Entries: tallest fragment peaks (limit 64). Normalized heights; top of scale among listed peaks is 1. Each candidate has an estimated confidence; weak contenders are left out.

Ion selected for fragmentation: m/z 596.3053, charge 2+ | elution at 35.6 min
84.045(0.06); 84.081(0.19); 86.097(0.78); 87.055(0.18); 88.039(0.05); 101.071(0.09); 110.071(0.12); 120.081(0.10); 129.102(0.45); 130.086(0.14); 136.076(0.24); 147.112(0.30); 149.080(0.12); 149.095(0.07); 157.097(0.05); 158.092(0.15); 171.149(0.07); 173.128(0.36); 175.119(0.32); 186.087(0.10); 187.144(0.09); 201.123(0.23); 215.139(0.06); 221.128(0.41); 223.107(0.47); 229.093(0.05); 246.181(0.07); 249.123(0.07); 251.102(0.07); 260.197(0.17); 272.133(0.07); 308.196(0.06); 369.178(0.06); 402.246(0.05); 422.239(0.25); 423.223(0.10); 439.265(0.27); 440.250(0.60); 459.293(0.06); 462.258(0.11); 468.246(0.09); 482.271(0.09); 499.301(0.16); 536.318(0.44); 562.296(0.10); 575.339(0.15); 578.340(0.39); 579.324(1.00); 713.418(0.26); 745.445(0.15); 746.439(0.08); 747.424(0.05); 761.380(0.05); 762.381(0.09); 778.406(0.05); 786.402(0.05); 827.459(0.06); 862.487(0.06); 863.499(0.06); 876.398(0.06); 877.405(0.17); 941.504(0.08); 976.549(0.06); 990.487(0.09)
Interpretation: NANM(ox)GLISDIK
Assignment confidence: 50%
Lower-ranked matches: NANM(ox)GIISDIK [50%]
Mass alone cannot separate the I and L versions.
Peak annotations (best match):
- 84.081: immonium K-NH3
- 86.097: immonium L/I
- 87.055: a1
- 88.039: immonium D
- 129.102: y1-H2O
- 130.086: y1-NH3
- 147.112: y1
- 158.092: a2
- 186.087: b2
- 260.197: y2
- 272.133: a3
- 462.258: y4
- 575.339: y5
- 745.445: y7

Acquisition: Organism: Maribacter sp. MAR_2009_72. Recorded for this sample: strain: MAR_2009_72 (DSM 29384); material: cells; medium: HaHa_100V with 0.3 g/L casamino acids; treatment: galactose; dose: 2 g/L; time: harvest at OD600 0.25. Digest: trypsin. Instrument: Q Exactive HF (fragmentation by HCD).